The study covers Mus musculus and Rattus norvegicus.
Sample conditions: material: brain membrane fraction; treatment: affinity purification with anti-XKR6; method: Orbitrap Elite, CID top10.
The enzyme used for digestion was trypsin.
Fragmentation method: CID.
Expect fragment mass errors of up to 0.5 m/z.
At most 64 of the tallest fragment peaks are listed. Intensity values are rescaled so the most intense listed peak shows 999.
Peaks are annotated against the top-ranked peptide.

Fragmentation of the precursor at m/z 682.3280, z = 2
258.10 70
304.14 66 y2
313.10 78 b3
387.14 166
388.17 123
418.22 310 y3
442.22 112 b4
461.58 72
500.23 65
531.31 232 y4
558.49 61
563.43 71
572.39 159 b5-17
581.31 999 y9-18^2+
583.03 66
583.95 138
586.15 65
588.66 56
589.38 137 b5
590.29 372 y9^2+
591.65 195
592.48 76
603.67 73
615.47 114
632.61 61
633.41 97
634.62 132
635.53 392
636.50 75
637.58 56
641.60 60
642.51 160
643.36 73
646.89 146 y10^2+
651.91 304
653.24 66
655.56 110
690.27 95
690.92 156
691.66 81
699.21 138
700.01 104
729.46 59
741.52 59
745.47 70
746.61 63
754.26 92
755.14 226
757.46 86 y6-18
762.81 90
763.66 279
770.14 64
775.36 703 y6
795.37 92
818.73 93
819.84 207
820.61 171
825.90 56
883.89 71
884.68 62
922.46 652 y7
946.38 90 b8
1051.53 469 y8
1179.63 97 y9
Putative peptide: ALQEFS(fo)ELNER (90%)
Calculated mass: 1362.6416 Da
Precursor mass error: -0.1 ppm
Matched intensity: 47%
Bonds covered: 8 of 10
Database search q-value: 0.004